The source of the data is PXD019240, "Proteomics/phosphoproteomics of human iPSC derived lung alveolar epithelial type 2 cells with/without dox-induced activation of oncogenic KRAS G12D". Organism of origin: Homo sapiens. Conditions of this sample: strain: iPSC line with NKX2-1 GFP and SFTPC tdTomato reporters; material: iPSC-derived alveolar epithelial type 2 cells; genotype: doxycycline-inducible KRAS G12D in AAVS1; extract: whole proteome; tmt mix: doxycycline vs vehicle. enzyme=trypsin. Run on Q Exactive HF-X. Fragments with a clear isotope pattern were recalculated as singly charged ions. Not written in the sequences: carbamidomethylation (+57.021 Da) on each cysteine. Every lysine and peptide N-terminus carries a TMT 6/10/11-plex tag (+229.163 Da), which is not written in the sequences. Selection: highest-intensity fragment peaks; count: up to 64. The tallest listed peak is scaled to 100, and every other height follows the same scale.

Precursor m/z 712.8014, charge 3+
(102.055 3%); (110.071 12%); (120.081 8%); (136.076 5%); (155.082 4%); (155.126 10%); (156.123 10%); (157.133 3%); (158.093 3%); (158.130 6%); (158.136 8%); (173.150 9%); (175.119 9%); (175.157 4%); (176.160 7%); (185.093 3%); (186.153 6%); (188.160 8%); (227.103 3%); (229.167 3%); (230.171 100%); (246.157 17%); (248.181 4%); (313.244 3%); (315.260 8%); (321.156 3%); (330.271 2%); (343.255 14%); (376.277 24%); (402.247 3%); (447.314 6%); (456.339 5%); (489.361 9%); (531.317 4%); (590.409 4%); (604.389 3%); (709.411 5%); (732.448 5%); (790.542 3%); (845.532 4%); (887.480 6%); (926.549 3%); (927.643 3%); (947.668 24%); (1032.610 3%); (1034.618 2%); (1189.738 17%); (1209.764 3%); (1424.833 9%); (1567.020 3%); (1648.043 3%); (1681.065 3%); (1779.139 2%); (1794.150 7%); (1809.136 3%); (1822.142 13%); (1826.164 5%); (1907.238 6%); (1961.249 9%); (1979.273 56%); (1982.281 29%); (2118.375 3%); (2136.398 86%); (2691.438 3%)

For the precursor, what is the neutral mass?
2135.382 Da, found by subtracting 1.00728 from the m/z and multiplying the difference by 3.

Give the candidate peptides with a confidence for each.
LLNKFDKTIK
Posterior probability: 99%

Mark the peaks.
120.081	F immonium
230.171	intact tag
315.260	a1
343.255	b1
376.277	y1
456.339	b2
489.361	y2
590.409	y3
927.643	b4
947.668	y4
1189.738	b6
1209.764	y6
1567.020	y7
1648.043	b8
1681.065	y8
1794.150	y9
2136.398	parent

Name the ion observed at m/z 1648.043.
Ion: b8. m/z: 1648.043. Corresponds to the first 8 residues (LLNKFDKT), charge 1+.

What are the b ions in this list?
b1, b2, b4, b6 and b8.

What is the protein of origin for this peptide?
Aspartyl/asparaginyl beta-hydroxylase (ASPH, Q12797), residues 333 to 342.

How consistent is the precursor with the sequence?
Calculation gives m/z 712.8024, hence an error of -1.4 ppm.